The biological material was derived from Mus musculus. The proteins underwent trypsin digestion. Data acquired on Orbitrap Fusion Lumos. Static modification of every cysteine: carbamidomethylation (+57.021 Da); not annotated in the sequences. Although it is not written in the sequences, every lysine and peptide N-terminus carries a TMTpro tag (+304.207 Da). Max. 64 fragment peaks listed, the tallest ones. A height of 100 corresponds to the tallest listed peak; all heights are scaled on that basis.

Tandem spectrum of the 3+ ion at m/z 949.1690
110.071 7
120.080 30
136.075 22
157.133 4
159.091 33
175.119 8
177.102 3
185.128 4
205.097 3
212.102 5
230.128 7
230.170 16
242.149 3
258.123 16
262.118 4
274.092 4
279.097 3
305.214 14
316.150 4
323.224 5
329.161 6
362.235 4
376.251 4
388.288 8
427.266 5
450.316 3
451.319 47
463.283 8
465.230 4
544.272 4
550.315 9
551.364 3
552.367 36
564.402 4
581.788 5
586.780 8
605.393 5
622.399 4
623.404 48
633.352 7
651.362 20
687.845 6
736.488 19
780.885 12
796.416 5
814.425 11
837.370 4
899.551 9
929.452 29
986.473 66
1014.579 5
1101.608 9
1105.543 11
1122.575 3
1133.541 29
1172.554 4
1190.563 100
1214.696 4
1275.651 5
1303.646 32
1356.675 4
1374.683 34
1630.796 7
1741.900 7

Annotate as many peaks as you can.
120.080: F immonium
136.075: Y immonium
157.133: int(LA-CO)
159.091: W immonium
177.102: int(GF-CO)
185.128: int(LA)
205.097: int(GF)
230.128: int(AW-CO)
242.149: int(GLA)
258.123: int(AW)
262.118: int(GFG)
279.097: int(YD)
305.214: intact tag
316.150: int(ISD)
329.161: int(AWA)
362.235: b(1)
451.319: y(1)
463.283: b(2)
550.315: b(3)
552.367: y(2)
605.393: y(3)-H2O
623.404: y(3)
633.352: b(4)-H2O
651.362: b(4)
736.488: y(4)
796.416: b(5)-H2O
814.425: b(5)
899.551: y(5)
929.452: b(6)
986.473: b(7)
1014.579: y(6)
1101.608: y(7)
1105.543: a(8)
1133.541: b(8)
1172.554: b(9)-H2O
1190.563: b(9)
1214.696: y(8)
1275.651: a(10)
1303.646: b(10)
1356.675: b(11)-H2O
1374.683: b(11)

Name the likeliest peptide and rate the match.
GTSTYDGFGLAWAISDYIATK
Confidence: 0.99

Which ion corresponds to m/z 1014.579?
The peak at m/z 1014.579 belongs to y(6), i.e. the last 6 residues (DYIATK), charge 1+.

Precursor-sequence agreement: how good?
Theoretical m/z = 949.1683, thus error = +0.7 ppm.